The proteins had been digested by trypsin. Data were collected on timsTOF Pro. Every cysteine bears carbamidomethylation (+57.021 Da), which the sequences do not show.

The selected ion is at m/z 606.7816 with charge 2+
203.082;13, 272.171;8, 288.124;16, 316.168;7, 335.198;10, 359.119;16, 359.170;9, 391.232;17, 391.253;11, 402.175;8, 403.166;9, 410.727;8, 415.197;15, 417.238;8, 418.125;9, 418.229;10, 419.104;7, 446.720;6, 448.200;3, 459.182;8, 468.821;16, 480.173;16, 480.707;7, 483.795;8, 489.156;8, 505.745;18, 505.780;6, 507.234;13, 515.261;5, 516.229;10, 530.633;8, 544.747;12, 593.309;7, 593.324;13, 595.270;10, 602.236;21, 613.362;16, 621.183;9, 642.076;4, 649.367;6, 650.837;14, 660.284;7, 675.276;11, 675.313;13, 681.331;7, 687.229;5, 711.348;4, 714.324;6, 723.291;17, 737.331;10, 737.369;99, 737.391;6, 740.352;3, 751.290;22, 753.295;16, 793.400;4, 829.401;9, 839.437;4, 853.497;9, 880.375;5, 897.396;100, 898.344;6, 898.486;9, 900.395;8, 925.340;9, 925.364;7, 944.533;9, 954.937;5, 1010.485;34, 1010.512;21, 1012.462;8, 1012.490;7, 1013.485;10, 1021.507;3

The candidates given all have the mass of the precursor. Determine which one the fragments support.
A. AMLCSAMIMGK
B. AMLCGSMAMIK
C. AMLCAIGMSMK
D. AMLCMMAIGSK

B fits best. Number of matched b and y ions: 6 for A, 9 for B, 6 for C and 6 for D.

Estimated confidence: 0.99
Identified fragments: 391.232 y3, 593.309 y5, 737.369 y7, 897.396 y8, 1010.485 y9, 505.745 y9(2+), 203.082 b2, 316.168 b3, 751.290 b7, 880.375 y8-NH3, 602.236 b6-H2O, 723.291 a7